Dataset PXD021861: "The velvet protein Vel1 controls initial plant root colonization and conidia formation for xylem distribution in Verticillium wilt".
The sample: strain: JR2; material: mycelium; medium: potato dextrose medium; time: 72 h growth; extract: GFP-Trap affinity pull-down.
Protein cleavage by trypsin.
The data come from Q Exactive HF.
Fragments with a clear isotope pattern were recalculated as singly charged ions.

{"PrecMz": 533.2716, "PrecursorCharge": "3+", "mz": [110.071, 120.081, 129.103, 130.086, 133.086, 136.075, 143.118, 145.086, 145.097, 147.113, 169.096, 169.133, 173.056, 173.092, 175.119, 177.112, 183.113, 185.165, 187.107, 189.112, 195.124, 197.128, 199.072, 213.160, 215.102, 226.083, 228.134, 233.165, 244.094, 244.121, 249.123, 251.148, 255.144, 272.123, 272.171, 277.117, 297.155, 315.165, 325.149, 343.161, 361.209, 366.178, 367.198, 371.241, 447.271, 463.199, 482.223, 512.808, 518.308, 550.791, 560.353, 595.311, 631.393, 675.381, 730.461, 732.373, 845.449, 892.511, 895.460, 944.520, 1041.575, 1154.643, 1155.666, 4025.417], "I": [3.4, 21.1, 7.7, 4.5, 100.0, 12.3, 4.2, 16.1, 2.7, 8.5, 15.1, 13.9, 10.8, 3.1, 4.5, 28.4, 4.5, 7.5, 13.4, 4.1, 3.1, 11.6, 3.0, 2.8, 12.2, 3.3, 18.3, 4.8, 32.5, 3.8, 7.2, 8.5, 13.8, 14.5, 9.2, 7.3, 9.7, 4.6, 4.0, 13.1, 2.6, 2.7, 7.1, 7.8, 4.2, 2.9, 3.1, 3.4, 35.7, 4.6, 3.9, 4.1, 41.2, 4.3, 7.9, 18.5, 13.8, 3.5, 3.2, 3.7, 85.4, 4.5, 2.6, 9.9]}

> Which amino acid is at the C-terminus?
R = arginine.

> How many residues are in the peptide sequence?
Residue count: 13.

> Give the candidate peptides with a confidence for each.
FEYGQNEVIFVPR (confidence 99%)

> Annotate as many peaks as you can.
{"120.081": "imm. F", "136.075": "imm. Y", "175.119": "y1", "249.123": "a2", "255.144": "y2-NH3", "272.171": "y2", "277.117": "b2", "325.149": "int NEV-H2O", "343.161": "int NEV", "371.241": "y3", "518.308": "y4", "631.393": "y5", "730.461": "y6"}

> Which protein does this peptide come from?
Protein PBDC1 homolog (BJF96_g1215, A0A2J8E799), residues 121 to 133.

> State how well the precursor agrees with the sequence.
theoretical_mz=533.2718; error=-0.4 ppm.

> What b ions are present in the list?
b2.